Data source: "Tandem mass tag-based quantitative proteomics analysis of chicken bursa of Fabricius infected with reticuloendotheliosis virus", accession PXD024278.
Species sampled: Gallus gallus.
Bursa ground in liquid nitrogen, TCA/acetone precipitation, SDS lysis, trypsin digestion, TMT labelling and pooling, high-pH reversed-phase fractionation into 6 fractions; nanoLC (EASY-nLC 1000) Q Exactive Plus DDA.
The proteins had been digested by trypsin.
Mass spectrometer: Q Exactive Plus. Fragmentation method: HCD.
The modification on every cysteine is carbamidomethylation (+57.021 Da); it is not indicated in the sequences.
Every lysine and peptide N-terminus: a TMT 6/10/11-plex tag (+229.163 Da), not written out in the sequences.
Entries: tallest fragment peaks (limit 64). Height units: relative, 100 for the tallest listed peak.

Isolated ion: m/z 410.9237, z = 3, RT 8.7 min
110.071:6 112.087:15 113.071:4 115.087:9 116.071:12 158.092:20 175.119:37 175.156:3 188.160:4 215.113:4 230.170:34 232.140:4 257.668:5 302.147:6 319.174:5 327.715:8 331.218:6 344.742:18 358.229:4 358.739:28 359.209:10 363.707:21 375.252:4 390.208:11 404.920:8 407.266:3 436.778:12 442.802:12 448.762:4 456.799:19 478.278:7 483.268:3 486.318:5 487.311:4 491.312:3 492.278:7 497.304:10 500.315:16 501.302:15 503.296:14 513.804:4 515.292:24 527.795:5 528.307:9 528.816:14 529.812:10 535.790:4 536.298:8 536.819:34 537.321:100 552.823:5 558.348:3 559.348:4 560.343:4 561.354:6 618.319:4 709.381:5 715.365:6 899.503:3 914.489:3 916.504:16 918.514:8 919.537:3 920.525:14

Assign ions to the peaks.
175.119: y1 +R, 232.140: y2 +G, 319.174: y3 +S, 515.292: y5 +PV, 436.778: y6²⁺ +K, 359.209: b1 +E, 358.739: b2²⁺ +K, 407.266: b3²⁺ +P, 456.799: b4²⁺ +V, 500.315: b5²⁺ +S, 158.092: y1-NH3, 215.113: y2-NH3, 302.147: y3-NH3, 491.312: b5-H2O²⁺, 331.218: a1, 404.920: precursor-H2O³⁺, 112.087: immonium R-NH3, 230.170: cleaved tag

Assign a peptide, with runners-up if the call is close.
EKPVSGR (confidence 99%)